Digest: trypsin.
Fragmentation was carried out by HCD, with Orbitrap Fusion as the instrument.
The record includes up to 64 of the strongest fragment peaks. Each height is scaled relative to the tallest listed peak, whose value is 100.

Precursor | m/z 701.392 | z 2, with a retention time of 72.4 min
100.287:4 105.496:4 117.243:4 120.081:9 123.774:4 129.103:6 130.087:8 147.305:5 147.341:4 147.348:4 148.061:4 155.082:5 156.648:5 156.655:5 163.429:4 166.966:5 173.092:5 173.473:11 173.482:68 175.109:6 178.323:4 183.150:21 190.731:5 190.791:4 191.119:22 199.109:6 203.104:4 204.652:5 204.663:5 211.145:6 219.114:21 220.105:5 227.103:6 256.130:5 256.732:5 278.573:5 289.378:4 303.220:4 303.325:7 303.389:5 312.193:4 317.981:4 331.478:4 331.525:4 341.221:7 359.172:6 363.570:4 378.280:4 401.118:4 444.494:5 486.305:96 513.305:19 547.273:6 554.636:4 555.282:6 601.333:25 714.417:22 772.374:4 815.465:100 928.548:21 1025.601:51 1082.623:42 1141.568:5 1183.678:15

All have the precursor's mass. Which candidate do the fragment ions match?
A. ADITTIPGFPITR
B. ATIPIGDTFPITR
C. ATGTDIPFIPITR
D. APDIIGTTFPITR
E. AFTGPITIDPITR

Candidate E. Matched b and y ions per candidate: 1 for A, 2 for B, 2 for C, 1 for D and 10 for E.

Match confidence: 0.99
What each peak is: y4 (486.305); y5 (601.333); y6 (714.417); y7 (815.465); y8 (928.548); y9 (1025.601); y9++ (513.305); y10 (1082.623); y11 (1183.678); b2 (219.114); b4-H2O (359.172); a2 (191.119); int. GP (155.082); int. PI-CO (183.150); int. PI (211.145); int. TGP (256.130); int. PIT (312.193); F immonium (120.081)